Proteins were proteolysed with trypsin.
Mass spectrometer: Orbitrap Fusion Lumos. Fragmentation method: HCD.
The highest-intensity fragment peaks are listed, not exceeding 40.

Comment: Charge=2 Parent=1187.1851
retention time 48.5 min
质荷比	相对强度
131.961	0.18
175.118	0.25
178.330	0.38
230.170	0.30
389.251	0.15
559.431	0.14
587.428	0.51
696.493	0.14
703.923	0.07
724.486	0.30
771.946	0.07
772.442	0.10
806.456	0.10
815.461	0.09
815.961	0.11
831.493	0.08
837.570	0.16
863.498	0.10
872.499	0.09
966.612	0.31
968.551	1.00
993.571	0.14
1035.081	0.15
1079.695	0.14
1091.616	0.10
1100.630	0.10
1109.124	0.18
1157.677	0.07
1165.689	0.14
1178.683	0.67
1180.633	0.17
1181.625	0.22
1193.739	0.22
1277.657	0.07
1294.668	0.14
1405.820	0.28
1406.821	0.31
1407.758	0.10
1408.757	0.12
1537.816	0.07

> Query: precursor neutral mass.
Subtract 1.00728 from the m/z and multiply the result by 2: 2372.356 Da.

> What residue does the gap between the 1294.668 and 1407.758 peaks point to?
Measured gap 113.090 versus residue mass 113.084: a match to leucine or isoleucine (L/I).

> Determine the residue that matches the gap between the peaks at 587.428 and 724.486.
Gap: 137.058 | Match: histidine (H) | Residue mass: 137.059

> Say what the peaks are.
| m/z | ion |
|---|---|
| 175.118 | y1 |
| 230.170 | cleaved tag |
| 389.251 | y3 |
| 559.431 | a1 |
| 587.428 | b1 |
| 696.493 | a2 |
| 724.486 | b2 |
| 771.946 | b9^2 |
| 772.442 | b9^2 iso1 |
| 806.456 | b10-18^2 |
| 815.461 | b10^2 |
| 815.961 | b10^2 iso1 |
| 831.493 | y7 |
| 837.570 | b3 |
| 966.612 | b4 |
| 968.551 | y8 |
| 1035.081 | b14-17^2 |
| 1079.695 | b5 |
| 1091.616 | b15-17^2 |
| 1178.683 | parent-17^2 |
| 1180.633 | y10 |
| 1193.739 | b6 |
| 1277.657 | y11-17 |
| 1294.668 | y11 |
| 1405.820 | b8 |
| 1406.821 | b8 iso1 |
| 1407.758 | y12 |
| 1408.757 | y12 iso1 |

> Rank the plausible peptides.
(tmt)-K(tmt)HLEINPDHSIIETLR
Certainty: 99%

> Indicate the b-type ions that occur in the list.
b1, b2, b3, b4, b5, b6, b8, b9 and b10.